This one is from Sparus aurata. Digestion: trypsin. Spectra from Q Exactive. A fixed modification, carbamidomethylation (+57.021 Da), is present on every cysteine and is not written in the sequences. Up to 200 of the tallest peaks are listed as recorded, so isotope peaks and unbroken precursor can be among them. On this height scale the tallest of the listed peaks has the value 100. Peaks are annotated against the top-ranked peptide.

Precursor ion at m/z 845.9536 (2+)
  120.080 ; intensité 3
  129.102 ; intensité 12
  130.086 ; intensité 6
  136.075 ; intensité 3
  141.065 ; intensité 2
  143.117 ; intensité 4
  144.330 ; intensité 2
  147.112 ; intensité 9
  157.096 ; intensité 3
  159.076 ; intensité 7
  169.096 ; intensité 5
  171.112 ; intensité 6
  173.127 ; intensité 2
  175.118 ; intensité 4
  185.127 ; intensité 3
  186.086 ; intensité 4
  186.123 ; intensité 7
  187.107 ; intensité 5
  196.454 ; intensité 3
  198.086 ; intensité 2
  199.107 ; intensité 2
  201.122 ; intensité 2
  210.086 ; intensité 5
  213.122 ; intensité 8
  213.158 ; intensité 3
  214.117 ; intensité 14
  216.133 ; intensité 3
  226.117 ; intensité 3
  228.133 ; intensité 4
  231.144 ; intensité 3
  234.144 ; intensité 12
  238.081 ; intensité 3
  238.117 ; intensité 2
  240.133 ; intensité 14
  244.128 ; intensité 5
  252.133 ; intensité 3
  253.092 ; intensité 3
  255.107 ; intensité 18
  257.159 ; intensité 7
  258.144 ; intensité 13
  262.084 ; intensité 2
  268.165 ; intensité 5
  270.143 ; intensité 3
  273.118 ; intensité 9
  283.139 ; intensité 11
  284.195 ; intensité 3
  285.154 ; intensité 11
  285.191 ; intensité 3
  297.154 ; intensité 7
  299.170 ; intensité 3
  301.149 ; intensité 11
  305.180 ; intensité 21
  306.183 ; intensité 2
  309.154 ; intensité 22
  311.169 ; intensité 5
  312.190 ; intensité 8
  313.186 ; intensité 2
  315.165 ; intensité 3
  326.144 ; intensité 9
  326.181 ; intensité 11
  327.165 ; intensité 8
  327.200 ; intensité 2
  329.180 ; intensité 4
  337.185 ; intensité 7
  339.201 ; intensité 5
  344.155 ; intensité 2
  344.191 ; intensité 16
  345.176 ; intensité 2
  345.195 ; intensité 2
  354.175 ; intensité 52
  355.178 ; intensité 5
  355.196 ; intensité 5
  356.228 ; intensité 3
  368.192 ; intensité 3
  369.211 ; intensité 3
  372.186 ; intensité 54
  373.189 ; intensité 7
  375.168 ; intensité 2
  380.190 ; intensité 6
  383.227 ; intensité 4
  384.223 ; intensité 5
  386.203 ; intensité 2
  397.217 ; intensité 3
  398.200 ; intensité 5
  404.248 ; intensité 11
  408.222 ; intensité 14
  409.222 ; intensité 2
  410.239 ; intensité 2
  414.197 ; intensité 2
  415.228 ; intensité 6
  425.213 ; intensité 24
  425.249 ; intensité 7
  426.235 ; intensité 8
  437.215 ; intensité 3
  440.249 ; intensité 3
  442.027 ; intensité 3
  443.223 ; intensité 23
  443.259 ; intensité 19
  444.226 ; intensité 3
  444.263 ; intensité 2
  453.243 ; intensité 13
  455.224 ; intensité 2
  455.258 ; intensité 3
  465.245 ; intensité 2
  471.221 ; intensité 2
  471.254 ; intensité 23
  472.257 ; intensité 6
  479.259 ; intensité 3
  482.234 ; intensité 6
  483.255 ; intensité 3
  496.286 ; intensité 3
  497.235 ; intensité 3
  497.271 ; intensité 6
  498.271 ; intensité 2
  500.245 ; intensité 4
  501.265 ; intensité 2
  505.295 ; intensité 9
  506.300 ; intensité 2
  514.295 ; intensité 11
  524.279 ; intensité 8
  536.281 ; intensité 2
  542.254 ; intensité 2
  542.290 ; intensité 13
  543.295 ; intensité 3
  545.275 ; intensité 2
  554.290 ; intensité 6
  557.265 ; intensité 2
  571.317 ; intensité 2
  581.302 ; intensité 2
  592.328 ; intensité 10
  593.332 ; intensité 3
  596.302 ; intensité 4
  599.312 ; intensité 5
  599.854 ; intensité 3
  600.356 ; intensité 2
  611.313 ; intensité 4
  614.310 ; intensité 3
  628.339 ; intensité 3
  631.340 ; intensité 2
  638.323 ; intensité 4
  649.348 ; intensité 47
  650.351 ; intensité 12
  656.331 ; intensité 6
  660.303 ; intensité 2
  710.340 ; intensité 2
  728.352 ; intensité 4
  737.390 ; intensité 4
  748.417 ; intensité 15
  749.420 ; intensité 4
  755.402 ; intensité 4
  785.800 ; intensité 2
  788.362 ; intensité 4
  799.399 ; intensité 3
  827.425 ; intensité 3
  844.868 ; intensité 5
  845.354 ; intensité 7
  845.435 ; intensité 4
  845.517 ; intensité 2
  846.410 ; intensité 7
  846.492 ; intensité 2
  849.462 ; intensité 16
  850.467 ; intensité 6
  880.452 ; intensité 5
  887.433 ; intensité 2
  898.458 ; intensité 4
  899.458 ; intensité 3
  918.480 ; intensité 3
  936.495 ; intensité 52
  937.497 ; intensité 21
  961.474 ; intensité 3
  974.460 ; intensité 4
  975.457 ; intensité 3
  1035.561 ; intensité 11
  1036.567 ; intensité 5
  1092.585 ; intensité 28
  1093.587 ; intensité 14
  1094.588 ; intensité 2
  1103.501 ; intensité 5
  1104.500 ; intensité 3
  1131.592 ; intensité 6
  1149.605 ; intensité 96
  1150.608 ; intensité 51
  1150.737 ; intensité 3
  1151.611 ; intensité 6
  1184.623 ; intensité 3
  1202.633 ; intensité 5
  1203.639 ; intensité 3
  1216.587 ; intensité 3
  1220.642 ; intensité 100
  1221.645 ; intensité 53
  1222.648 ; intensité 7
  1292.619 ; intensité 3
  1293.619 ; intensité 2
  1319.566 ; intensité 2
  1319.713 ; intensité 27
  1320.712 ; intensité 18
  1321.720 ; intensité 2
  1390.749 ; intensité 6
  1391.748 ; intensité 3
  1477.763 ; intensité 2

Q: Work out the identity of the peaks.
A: 147.11 is y1, 234.14 is y2, 305.18 is y3, 404.25 is y4, 505.30 is y5, 592.33 is y6, 649.35 is y7, 748.42 is y8, 849.46 is y9, 936.50 is y10, 1035.56 is y11, 1092.59 is y12, 1149.61 is y13, 1220.64 is y14, 1319.71 is y15, 1390.75 is y16, 214.12 is b3, 301.15 is b4, 372.19 is b5, 471.25 is b6, 542.29 is b7, 599.31 is b8, 656.33 is b9, 755.40 is b10, 129.10 is y1-H2O, 130.09 is y1-NH3, 216.13 is y2-H2O, 631.34 is y7-H2O, 918.48 is y10-H2O, 1131.59 is y13-H2O, 1202.63 is y14-H2O, 283.14 is b4-H2O, 354.18 is b5-H2O, 453.24 is b6-H2O, 524.28 is b7-H2O, 581.30 is b8-H2O, 638.32 is b9-H2O, 737.39 is b10-H2O, 186.12 is a3, 344.19 is a5, 443.26 is a6, 514.30 is a7, 571.32 is a8, 628.34 is a9, 141.07 is internal SA-H2O, 143.12 is internal AV-CO, 157.10 is internal GV, 159.08 is internal SA, 169.10 is internal VS-H2O, 171.11 is internal AV, 173.13 is internal TV-CO, 186.09 is internal AGG, 187.11 is internal VS, 201.12 is internal TV, 226.12 is internal GVS-H2O, 228.13 is internal VAG, 240.13 is internal VSA-H2O, 244.13 is internal GVS, 258.14 is internal VSA, 285.15 is internal VAGG, 299.17 is internal AVAG, 315.17 is internal GVSA, 329.18 is internal SAVA, 345.18 is internal GVST, 306.18 is y3 M+1, 345.20 is a5 M+1, 355.18 is b5-H2O M+1, 373.19 is b5 M+1, 444.26 is a6 M+1, 472.26 is b6 M+1, 506.30 is y5 M+1, 543.30 is b7 M+1, 593.33 is y6 M+1, 650.35 is y7 M+1, 749.42 is y8 M+1, 850.47 is y9 M+1, 937.50 is y10 M+1, 1036.57 is y11 M+1, 1093.59 is y12 M+1, 1094.59 is y12 M+2, 1150.61 is y13 M+1, 1151.61 is y13 M+2, 1203.64 is y14-H2O M+1, 1221.65 is y14 M+1, 1222.65 is y14 M+2, 1320.71 is y15 M+1, 1321.72 is y15 M+2, 1391.75 is y16 M+1

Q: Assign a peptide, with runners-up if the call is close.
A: GGVSAVAGGVSTVGSTVASK, 99%

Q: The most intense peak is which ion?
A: The m/z 1220.642 peak is y14, meaning the last 14 residues (AGGVSTVGSTVASK), charge 1+.